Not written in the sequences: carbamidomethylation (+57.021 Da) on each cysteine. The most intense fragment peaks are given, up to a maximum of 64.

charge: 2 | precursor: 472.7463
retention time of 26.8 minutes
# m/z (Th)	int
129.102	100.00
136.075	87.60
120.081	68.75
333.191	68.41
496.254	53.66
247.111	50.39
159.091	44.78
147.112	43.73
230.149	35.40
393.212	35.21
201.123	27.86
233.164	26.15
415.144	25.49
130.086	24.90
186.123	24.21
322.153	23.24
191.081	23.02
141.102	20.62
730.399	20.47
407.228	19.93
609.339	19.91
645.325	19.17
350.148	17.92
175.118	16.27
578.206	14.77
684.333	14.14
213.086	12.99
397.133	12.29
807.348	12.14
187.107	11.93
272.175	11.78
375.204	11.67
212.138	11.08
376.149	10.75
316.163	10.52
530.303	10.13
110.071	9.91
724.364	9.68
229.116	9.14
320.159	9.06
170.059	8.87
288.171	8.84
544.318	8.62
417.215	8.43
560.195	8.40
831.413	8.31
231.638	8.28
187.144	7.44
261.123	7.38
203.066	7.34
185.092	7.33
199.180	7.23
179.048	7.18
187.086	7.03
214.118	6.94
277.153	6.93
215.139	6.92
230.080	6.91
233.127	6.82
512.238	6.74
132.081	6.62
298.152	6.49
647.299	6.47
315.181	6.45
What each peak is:
129.102	y1-H2O
136.075	Y immonium
120.081	F immonium
147.112	y1
233.164	a2
130.086	y1-NH3
407.228	y3
684.333	y5
Rank 1: FLYNPYK
Assignment confidence: possible
Observed mass: 943.478 Da

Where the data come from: Species: Arabidopsis thaliana. Protein digestion was performed with trypsin. Run on LTQ, fragmented with HCD.